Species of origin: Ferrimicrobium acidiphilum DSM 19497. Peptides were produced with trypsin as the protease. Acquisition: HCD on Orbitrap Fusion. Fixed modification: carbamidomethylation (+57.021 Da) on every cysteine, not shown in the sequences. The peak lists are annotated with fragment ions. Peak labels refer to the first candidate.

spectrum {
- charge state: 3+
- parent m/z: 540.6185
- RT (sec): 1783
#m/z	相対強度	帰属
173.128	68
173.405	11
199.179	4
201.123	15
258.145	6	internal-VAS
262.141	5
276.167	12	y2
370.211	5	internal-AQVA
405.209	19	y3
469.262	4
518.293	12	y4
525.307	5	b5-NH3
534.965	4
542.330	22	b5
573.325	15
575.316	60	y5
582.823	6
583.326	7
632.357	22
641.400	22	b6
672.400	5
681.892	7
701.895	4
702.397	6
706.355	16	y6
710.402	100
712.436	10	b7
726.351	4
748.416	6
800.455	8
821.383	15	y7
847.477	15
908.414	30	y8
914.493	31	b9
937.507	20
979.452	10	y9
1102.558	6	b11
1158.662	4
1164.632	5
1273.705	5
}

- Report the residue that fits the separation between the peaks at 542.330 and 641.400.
  Delta = 99.070; match: valine (V) (residue mass 99.068).

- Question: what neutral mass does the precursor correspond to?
  Using (m/z − 1.00728) × 3, the mass is 1618.834 Da.

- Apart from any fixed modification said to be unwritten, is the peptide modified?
  None.

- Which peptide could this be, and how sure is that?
  KTIAQVASDMGIETR (prob. 0.99)

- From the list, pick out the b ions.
  b5, b6, b7, b9 and b11.

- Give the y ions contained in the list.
  y2, y3, y4, y5, y6, y7, y8 and y9.